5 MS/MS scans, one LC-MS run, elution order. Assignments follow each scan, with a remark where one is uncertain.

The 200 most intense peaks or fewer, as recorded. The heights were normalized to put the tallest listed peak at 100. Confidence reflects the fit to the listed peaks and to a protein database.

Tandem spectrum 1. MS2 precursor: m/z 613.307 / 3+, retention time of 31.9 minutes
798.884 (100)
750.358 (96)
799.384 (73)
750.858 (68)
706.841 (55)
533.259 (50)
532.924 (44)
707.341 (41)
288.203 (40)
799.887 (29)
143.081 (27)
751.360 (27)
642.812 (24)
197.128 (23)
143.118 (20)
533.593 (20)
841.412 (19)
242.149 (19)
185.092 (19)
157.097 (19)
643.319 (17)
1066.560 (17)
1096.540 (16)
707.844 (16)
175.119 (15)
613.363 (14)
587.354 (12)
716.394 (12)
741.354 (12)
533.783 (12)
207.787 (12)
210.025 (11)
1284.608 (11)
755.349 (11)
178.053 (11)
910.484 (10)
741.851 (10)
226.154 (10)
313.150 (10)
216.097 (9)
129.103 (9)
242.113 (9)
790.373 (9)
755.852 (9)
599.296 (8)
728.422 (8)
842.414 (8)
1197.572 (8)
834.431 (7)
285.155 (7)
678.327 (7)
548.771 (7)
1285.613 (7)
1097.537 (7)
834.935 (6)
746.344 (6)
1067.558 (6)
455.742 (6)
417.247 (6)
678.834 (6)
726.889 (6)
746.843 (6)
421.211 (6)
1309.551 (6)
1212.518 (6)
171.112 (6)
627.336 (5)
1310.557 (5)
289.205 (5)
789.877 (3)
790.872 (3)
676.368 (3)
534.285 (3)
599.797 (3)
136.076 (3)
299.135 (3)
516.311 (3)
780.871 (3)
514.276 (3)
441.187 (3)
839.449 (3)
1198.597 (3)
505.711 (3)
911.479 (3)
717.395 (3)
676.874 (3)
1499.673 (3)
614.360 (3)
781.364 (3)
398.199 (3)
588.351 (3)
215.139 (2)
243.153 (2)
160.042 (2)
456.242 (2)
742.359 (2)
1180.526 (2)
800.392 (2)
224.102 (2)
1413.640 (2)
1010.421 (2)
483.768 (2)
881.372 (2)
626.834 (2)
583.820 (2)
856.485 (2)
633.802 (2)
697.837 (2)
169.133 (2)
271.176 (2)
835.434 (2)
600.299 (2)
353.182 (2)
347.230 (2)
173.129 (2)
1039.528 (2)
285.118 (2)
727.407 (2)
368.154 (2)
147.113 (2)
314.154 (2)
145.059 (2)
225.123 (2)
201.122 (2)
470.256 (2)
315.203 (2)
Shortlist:
- AAVPSGASTGEH[Carbamidomethyl]EAVELR (75%)
Fragment assignments: 798.884 -> y15^2, 750.358 -> y14^2, 799.384 -> y15^2 iso1, 750.858 -> y14^2 iso1, 706.841 -> y13^2, 533.259 -> y15^3 iso1, 532.924 -> y15^3, 707.341 -> y13^2 iso1, 288.203 -> y2, 799.887 -> y15^2 iso2, 143.081 -> b2, 751.360 -> y14^2 iso2, 642.812 -> y11^2, 197.128 -> internal-VP, 143.118 -> internal-AV-28, 533.593 -> y15^3 iso2, 242.149 -> b3, 185.092 -> internal-PS, 157.097 -> internal-PS-28, 643.319 -> y11^2 iso1, 1096.540 -> y9, 707.844 -> y13^2 iso2, 175.119 -> y1, 587.354 -> y5, 716.394 -> y6, 741.354 -> y14-18^2, 1284.608 -> y11, 910.484 -> y7, 741.851 -> y14-18^2 iso1, 313.150 -> internal-PSGA, 216.097 -> internal-SGA, 242.113 -> internal-PSG, 790.373 -> y15-17^2, 599.296 -> y10^2, 1197.572 -> y10, 678.327 -> y12^2, 548.771 -> y9^2, 1285.613 -> y11 iso1, 1097.537 -> y9 iso1, 455.742 -> y7^2, 417.247 -> y3, 678.834 -> y12^2 iso1, 171.112 -> internal-AV, 289.205 -> y2 iso1, 789.877 -> y15-18^2, 790.872 -> y15-17^2 iso1, 599.797 -> y10^2 iso1, 516.311 -> y4, 717.395 -> y6 iso1, 243.153 -> b3 iso1, 456.242 -> y7^2 iso1, 742.359 -> y14-18^2 iso2, 800.392 -> y15^2 iso3, 224.102 -> internal-PSG-18, 633.802 -> y11-18^2, 697.837 -> y13-18^2, 169.133 -> internal-VP-28, 271.176 -> y2-17, 600.299 -> y10^2 iso2, 1039.528 -> y8, 314.154 -> internal-PSGA iso1, 145.059 -> internal-SG

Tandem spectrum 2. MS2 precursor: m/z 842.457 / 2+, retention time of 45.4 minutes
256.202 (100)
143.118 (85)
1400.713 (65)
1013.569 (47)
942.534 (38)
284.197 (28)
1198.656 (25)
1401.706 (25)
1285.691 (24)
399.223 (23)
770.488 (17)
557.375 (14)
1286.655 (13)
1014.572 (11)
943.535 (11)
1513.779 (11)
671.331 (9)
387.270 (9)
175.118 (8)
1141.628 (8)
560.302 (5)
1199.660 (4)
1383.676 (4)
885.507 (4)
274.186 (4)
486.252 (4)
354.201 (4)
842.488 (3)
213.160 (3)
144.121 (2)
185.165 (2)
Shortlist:
- [Carbamidomethyl]-LLDSGQAGDNVGLLVR (70%)
Fragment assignments: 256.202 -> a2, 143.118 -> a1, 1400.713 -> y14, 1013.569 -> y10, 942.534 -> y9, 284.197 -> b2, 1198.656 -> y12, 1401.706 -> y14 iso1, 1285.691 -> y13, 399.223 -> b3, 770.488 -> y7, 557.375 -> y5, 1014.572 -> y10 iso1, 943.535 -> y9 iso1, 1513.779 -> y15, 671.331 -> b6, 387.270 -> y3, 175.118 -> y1, 1141.628 -> y11, 1199.660 -> y12 iso1, 1383.676 -> y14-17, 885.507 -> y8, 274.186 -> y2, 486.252 -> b4, 213.160 -> internal-LV, 144.121 -> a1 iso1, 185.165 -> internal-LV-28

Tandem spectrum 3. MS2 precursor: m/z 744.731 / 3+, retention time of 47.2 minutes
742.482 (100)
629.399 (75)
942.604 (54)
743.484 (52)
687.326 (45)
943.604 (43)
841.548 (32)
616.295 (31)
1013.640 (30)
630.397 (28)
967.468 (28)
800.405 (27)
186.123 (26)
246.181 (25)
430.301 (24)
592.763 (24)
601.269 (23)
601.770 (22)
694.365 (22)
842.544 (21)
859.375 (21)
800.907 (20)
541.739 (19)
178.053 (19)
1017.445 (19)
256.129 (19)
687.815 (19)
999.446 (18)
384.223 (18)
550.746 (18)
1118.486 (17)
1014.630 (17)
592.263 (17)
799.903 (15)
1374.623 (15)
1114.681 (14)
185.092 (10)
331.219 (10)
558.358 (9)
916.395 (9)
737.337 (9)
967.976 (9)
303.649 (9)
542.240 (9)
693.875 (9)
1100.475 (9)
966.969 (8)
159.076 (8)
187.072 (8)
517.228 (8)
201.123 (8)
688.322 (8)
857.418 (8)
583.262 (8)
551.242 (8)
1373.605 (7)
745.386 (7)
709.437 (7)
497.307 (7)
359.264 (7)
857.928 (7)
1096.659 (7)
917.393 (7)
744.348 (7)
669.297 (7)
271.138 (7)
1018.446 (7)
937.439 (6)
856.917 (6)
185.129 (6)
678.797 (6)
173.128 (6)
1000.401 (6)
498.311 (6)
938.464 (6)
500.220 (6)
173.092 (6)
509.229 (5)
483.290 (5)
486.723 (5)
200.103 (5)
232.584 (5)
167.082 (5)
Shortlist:
- [Carbamidomethyl]-KTDDVAGDGTTTATVLAQALVK (50%)
- K[Carbamidomethyl]TDDVAGDGTTTATVLAQALVK (10%)
- KTDD[Carbamidomethyl]VAGDGTTTATVLAQALVK (5%)
- KTD[Carbamidomethyl]DVAGDGTTTATVLAQALVK (5%)
Fragment assignments (best match): 742.482 -> y7, 629.399 -> y6, 942.604 -> y9, 743.484 -> y7 iso1, 687.326 -> b6, 943.604 -> y9 iso1, 841.548 -> y8, 616.295 -> b5, 1013.640 -> y10, 630.397 -> y6 iso1, 186.123 -> b1, 246.181 -> y2, 430.301 -> y4, 601.269 -> b12-18^2, 601.770 -> b12-18^2 iso1, 842.544 -> y8 iso1, 859.375 -> b8, 1017.445 -> b10, 687.815 -> b14-17^2, 999.446 -> b10-18, 384.223 -> internal-LAQA, 550.746 -> b11-18^2, 1118.486 -> b11, 1374.623 -> b14-17, 1114.681 -> y11, 558.358 -> y5, 916.395 -> b9, 737.337 -> b15-17^2, 1100.475 -> b11-18, 159.076 -> internal-GT, 517.228 -> b4, 201.123 -> internal-TV, 688.322 -> b14-17^2 iso1, 1373.605 -> b14-18, 359.264 -> y3, 1096.659 -> y11-18, 917.393 -> b9 iso1, 271.138 -> internal-AQA, 1018.446 -> b10 iso1, 185.129 -> internal-LA, 173.128 -> internal-TV-28, 1000.401 -> b10-17, 500.220 -> b10-18^2, 173.092 -> internal-TA, 509.229 -> b10^2, 200.103 -> internal-AQ

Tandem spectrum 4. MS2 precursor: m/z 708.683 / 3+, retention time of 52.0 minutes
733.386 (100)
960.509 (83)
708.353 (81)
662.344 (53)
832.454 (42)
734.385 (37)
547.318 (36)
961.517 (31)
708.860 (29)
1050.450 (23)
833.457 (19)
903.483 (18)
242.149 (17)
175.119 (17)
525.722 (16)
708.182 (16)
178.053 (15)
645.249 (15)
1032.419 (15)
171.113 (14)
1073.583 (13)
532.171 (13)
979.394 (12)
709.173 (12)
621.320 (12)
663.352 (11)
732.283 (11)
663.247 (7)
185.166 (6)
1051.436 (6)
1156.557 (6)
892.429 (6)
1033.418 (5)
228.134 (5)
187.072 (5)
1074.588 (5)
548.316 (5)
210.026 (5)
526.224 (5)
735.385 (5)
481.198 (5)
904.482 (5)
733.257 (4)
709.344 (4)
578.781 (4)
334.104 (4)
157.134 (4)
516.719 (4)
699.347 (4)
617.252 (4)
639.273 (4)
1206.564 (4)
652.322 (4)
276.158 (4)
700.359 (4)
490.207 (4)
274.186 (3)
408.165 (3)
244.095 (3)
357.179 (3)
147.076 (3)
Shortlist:
- ESGEM[Oxidation]ISTQALGAVADSSVVR as its M+1 isotope (99%)
Fragment assignments: 733.386 -> y7, 960.509 -> y10, 662.344 -> y6, 832.454 -> y8, 734.385 -> y7 iso1, 547.318 -> y5, 961.517 -> y10 iso1, 1050.450 -> b10, 833.457 -> y8 iso1, 903.483 -> y9, 242.149 -> internal-ALG, 175.119 -> y1, 645.249 -> b6-18, 1032.419 -> b10-18, 171.113 -> internal-LG, 1073.583 -> y11, 532.171 -> b5-18, 979.394 -> b9, 663.352 -> y6 iso1, 732.283 -> b7-18, 1033.418 -> b10-18 iso1, 228.134 -> internal-GAV, 187.072 -> internal-GE, 1074.588 -> y11 iso1, 548.316 -> y5 iso1, 735.385 -> y7 iso2, 904.482 -> y9 iso1, 334.104 -> internal-GEM[Oxidation], 274.186 -> y2

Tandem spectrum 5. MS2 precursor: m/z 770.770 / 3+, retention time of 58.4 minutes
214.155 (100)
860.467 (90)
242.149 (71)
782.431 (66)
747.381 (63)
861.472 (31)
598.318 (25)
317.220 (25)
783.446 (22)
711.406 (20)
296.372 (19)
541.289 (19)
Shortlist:
- [Carbamidomethyl]-AILQDIAILTGGQVISEDVGLK (40%)
Fragment assignments: 214.155 -> a2, 860.467 -> y8, 242.149 -> b2, 782.431 -> b7, 747.381 -> y7, 861.472 -> y8 iso1, 598.318 -> b5, 317.220 -> y3, 711.406 -> b6

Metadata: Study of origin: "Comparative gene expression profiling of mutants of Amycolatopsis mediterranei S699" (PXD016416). Taxon: Amycolatopsis mediterranei S699. Peptides were generated by digestion with trypsin. The mass spectrometer was Q Exactive.